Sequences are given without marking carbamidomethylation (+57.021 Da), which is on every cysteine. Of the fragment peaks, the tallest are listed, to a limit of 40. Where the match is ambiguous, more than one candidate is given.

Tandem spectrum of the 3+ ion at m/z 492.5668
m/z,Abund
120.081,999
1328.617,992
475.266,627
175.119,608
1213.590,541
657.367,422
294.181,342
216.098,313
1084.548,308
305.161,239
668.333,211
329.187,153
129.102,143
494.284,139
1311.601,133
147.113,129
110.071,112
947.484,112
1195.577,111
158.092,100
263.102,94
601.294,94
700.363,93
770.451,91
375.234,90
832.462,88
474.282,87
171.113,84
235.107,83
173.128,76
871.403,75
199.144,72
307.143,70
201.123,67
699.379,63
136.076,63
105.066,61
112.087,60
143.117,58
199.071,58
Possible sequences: {"FDEHDRDSVSLR": "99%"}
Modified residues: none | Calculated mass: 1474.6801 Da | Precursor mass error: -1.0 ppm | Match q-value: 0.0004
Assignments: {"y1 +R": 175.119, "y3 +SL": 375.234, "y7": 832.462, "y8 +D": 947.484, "y9 +H": 1084.548, "y10 +E": 1213.590, "y11 +D": 1328.617, "b2 +FD": 263.102, "y1-NH3": 158.092, "y10-H2O": 1195.577, "y11-NH3": 1311.601, "a2": 235.107, "SL-CO internal": 173.128, "SL internal": 201.123, "imm H": 110.071, "imm R-NH3": 112.087, "imm F": 120.081}

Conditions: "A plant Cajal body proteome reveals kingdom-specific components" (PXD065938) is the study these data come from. In terms of species, the sample is from Nicotiana benthamiana. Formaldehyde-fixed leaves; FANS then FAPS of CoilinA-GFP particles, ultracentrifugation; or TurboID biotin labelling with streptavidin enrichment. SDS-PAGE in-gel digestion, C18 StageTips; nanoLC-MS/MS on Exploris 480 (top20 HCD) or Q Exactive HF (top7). Recorded for this sample: material: leaf nuclear fractions and isolated Cajal bodies; extract: fluorescence-activated sorted nuclei and particles, crosslink reversed; method: label-free, Orbitrap Exploris 480, top20 HCD; pooled peak list. Protease: trypsin. Note that fragments of known charge are reported as if singly charged.